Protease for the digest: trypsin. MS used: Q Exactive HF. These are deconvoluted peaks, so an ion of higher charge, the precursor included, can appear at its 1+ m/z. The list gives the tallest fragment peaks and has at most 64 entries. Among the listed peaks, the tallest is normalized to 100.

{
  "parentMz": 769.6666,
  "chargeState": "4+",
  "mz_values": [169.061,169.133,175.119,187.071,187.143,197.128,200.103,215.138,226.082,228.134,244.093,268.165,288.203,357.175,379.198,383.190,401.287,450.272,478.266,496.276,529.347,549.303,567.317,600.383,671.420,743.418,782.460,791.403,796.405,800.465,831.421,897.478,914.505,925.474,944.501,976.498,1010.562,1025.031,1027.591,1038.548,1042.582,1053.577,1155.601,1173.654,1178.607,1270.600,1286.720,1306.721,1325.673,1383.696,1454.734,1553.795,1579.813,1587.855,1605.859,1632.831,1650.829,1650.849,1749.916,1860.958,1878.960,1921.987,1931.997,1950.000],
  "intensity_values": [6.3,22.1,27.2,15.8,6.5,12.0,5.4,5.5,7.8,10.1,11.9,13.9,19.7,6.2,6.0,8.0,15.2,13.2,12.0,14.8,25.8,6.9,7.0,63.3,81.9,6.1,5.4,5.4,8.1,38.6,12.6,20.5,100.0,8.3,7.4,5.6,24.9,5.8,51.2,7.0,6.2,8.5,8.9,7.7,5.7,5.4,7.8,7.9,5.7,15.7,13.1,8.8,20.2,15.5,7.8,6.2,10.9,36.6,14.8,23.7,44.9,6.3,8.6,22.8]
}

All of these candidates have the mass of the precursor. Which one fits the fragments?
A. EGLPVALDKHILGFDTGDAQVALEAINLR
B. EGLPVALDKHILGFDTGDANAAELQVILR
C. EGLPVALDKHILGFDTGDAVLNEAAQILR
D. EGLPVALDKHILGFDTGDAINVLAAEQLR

Answer: C
Ion matches (b and y): 10 for A, 10 for B, 17 for C and 11 for D.

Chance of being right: 0.99
Interpreted peaks: 914.505 (y8), 671.420 (y6), 600.383 (y5), 1027.591 (y9), 1878.960 (b18), 800.465 (y7), 175.119 (y1), 529.347 (y4), 1010.562 (y9-NH3), 1860.958 (b18-H2O), 1950.000 (b19), 169.133 (int PV-CO), 897.478 (y8-NH3), 288.203 (y2), 187.071 (b2), 1587.855 (b15-H2O), 401.287 (y3), 496.276 (b5), 268.165 (int GLP), 197.128 (int PV), 478.266 (b5-H2O), 244.093 (int NE), 228.134 (int LN), 1931.997 (b19-H2O), 1605.859 (b15), 226.082 (int NE-H2O), 1173.654 (b11), 567.317 (b6), 549.303 (b6-H2O), 169.061 (b2-H2O), 357.175 (int LNE), 379.198 (b4-H2O), 1025.031 (b20(2+)), 200.103 (int AQ)